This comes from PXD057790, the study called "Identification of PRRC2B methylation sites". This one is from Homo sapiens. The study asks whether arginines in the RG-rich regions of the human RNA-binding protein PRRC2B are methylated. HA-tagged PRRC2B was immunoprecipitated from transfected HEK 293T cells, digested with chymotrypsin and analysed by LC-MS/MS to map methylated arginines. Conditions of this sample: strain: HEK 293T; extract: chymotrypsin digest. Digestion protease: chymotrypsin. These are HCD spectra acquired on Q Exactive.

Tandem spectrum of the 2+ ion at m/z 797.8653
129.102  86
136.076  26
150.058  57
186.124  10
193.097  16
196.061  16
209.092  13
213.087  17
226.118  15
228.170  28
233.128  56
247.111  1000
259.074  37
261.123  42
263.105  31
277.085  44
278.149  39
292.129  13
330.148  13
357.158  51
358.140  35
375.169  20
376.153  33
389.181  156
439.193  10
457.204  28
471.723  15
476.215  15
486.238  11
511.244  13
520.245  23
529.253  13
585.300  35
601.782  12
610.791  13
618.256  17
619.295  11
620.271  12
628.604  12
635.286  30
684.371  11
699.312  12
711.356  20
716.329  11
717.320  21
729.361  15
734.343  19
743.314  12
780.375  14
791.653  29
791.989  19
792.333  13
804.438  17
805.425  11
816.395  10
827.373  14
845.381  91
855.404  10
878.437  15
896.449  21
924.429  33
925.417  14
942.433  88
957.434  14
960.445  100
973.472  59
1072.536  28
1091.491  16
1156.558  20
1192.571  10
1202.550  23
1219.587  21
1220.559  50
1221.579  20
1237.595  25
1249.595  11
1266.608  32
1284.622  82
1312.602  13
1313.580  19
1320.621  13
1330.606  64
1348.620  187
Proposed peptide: EM[Oxidation]VKPQSGSPYQPM (confidence 99%)
Intensity explained: 74%; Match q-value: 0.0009; From protein: Protein PRRC2B (PRRC2B, Q5JSZ5); Taxon: Homo sapiens; Termini: one end was not made by the enzyme
Peak assignments: 136.076 is immonium Y; 150.058 is y1; 213.087 is b2-CH4SO; 226.118 is internal PQ; 228.170 is internal VK; 233.128 is internal PY-CO; 247.111 is y2; 259.074 is b2-H2O; 261.123 is internal PY; 277.085 is b2; 292.129 is internal YQ; 357.158 is y3-H2O; 358.140 is b3-H2O; 375.169 is y3; 376.153 is b3; 389.181 is internal PYQ; 457.204 is internal PQSGS; 471.723 is b9-H2O^2; 476.215 is internal SPYQ; 486.238 is b4-H2O; 520.245 is b10-H2O^2; 529.253 is b10^2; 601.782 is b11-H2O^2; 610.791 is b11^2; 618.256 is y5-NH3; 635.286 is y5; 711.356 is b6-H2O; 729.361 is b6; 816.395 is b7; 855.404 is b8-H2O; 896.449 is b9-CH4SO; 942.433 is b9-H2O; 960.445 is b9; 1091.491 is y10; 1156.558 is b11-CH4SO; 1192.571 is a11; 1202.550 is b11-H2O; 1219.587 is y11; 1220.559 is b11; 1284.622 is b12-CH4SO; 1320.621 is a12; 1330.606 is b12-H2O; 1348.620 is b12